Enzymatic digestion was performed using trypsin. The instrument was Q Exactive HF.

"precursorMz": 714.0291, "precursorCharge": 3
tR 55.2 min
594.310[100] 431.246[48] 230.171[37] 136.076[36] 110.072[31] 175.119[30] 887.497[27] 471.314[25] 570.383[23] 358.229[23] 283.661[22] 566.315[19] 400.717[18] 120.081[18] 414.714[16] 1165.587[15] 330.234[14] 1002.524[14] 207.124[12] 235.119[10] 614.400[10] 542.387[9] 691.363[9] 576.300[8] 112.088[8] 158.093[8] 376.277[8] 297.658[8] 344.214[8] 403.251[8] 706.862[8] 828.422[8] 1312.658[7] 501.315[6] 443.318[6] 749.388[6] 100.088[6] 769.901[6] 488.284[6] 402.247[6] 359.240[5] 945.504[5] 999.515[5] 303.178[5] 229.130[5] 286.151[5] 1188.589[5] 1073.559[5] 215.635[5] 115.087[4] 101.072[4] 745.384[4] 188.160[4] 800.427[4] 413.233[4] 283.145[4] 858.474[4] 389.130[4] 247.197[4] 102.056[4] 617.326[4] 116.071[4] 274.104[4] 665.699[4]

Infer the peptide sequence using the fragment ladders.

The 3+ precursor ion, m/z 714.0291, has neutral mass 2139.065 Da.

Reading from the C-terminal end, the y series starts at water plus a proton (19.018):
y1 175.119: +156.101 = R
y ion 303.178: +128.059 = a gap consistent with Q, or A + G
y ion 402.247: +99.069 = V
y ion 501.315: +99.068 = V
y ion 614.400: +113.085 = L/I
y ion 887.497: +273.097 = a gap consistent with C(+57.02) + L/I, or S + W
y ion 1002.524: +115.027 = D
y ion 1165.587: +163.063 = Y
y ion 1312.658: +147.071 = F
What is left from the last y ion to MH+: 827.41 = an open gap

b series, reading in from the N-terminus, initial value a proton (1.007):
b1 344.214: +343.207 = N with the terminal +229.16
b2 431.246: +87.032 = S
b3 594.310: +163.064 = Y
b4 691.363: +97.053 = P
b5 828.422: +137.059 = H

Result: [TMT6plex]-NSYPHFYD{273.097}LVV{128.059}R, incomplete where a mass is shown. Leu and Ile weigh the same, so both are written L.

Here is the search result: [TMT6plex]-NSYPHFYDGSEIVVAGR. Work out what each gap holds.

273.097 = GSE (calculated 273.096)
128.059 = AG (calculated 128.059)
The whole peptide comes to 2139.059 Da, against 2139.065 measured.

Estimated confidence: 0.99
Assignments:
* 594.310 = b3
* 431.246 = b2
* 230.171 = intact tag
* 136.076 = immonium Y
* 110.072 = immonium H
* 175.119 = y1
* 887.497 = y9
* 566.315 = a3
* 120.081 = immonium F
* 414.714 = b5++
* 1165.587 = y11
* 1002.524 = y10
* 207.124 = internal-PH-CO
* 235.119 = internal-PH
* 614.400 = y6
* 691.363 = b4
* 576.300 = b3-H2O
* 112.088 = immonium R-NH3
* 158.093 = y1-NH3
* 344.214 = b1
* 403.251 = a2
* 828.422 = b5
* 1312.658 = y12
* 501.315 = y5
* 402.247 = y4
* 303.178 = y3
* 286.151 = y3-NH3
* 800.427 = a5
* 413.233 = b2-H2O
* 389.130 = internal-DGSE
* 102.056 = immonium E
* 274.104 = internal-GSE